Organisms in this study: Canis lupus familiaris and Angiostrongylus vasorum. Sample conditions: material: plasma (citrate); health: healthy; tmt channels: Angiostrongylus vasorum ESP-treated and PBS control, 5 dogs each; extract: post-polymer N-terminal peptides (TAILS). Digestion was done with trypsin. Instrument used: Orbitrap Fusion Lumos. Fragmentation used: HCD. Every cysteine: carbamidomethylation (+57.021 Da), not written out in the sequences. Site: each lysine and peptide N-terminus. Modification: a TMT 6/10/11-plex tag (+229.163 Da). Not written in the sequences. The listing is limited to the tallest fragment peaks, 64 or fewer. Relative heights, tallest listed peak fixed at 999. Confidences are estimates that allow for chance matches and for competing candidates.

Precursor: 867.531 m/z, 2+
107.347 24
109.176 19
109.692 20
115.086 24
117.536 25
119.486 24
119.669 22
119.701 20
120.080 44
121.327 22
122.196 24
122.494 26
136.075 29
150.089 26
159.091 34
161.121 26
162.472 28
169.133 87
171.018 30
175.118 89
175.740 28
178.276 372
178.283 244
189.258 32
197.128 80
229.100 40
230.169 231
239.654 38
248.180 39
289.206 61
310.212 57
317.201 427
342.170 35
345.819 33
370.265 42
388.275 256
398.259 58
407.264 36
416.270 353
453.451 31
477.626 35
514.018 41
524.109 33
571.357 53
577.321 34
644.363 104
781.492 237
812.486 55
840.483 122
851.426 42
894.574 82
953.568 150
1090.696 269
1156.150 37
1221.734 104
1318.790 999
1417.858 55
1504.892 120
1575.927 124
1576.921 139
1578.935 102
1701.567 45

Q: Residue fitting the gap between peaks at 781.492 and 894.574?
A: Observed 113.082, residue mass 113.084, matched to leucine or isoleucine (L/I).

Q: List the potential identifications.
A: SVPMPVLPLPVLSR (almost certain)

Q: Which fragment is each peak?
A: 169.133 = int. VP-CO, 175.118 = y1, 197.128 = int. VP, 229.100 = int. PM, 230.169 = cleaved tag, 289.206 = a1, 310.212 = int. PVL, 317.201 = b1, 388.275 = a2, 398.259 = b2-H2O, 407.264 = int. PVLP, 416.270 = b2, 571.357 = y5, 644.363 = b4, 781.492 = y7, 812.486 = a6, 840.483 = b6, 894.574 = y8, 953.568 = b7, 1090.696 = y10, 1221.734 = y11, 1318.790 = y12, 1417.858 = y13

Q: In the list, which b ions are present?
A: b1, b2, b4, b6 and b7.

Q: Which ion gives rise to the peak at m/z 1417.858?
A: The ion observed at m/z 1417.858 is y13. It represents the last 13 residues (VPMPVLPLPVLSR), charge 1+.

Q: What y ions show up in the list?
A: y1, y5, y7, y8, y10, y11, y12 and y13.

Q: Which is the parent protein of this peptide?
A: Histidine-rich glycoprotein (FETUB, A0A8C0NY37, Canis lupus), residues 20 to 33.